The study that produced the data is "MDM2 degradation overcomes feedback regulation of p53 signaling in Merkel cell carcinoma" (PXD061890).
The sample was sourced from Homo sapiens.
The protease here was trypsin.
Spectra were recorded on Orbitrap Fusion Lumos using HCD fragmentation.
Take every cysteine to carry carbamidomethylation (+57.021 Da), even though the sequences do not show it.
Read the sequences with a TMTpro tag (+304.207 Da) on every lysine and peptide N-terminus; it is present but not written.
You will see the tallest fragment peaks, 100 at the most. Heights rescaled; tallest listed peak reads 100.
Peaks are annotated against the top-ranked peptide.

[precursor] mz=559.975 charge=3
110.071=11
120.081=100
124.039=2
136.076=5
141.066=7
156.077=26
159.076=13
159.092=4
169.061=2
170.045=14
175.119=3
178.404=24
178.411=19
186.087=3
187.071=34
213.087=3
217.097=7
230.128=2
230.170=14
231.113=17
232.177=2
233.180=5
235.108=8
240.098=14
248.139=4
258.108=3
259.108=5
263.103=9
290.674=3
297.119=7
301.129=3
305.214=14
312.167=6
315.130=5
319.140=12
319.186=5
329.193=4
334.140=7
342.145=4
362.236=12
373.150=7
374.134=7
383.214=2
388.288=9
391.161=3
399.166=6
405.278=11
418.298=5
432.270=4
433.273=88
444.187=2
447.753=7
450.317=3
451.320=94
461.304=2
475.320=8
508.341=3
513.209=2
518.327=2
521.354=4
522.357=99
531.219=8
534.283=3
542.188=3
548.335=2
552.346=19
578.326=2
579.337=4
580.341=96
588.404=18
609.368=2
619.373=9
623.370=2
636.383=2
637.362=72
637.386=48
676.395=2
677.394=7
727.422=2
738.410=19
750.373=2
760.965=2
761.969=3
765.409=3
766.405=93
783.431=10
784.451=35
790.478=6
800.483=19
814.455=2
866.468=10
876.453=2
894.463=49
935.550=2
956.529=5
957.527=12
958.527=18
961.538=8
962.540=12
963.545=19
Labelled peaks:
m/z 451.320: y(1) +K
m/z 522.357: y(2) +A
m/z 637.386: y(3) +D
m/z 784.451: y(4) +F
m/z 362.236: b(1) +G
m/z 433.273: b(2) +A
m/z 580.341: b(3) +F
m/z 637.362: b(4) +G
m/z 766.405: b(5) +E
m/z 894.463: b(6) +Q
m/z 619.373: y(3)-H2O
m/z 447.753: y(5)-H2O^2
m/z 876.453: b(6)-H2O
m/z 405.278: a(2)
m/z 552.346: a(3)
m/z 609.368: a(4)
m/z 738.410: a(5)
m/z 866.468: a(6)
m/z 159.076: internal GE-CO
m/z 169.061: internal GE-H2O
m/z 187.071: internal GE
m/z 235.108: internal FD-CO
m/z 240.098: internal EQ-H2O
m/z 258.108: internal EQ
m/z 263.103: internal FD
m/z 297.119: internal GEQ-H2O
m/z 315.130: internal GEQ
m/z 334.140: internal FGE
m/z 391.161: internal QFD
m/z 120.081: immonium F
m/z 305.214: whole tag
Ranked matches:
- GAFGEQFDAK (almost certain, 99%)
Mods: only the fixed ones; Calculated monoisotopic mass: 1676.9019 Da; Matched intensity: 68%; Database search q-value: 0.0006; Stretches of unproven order: none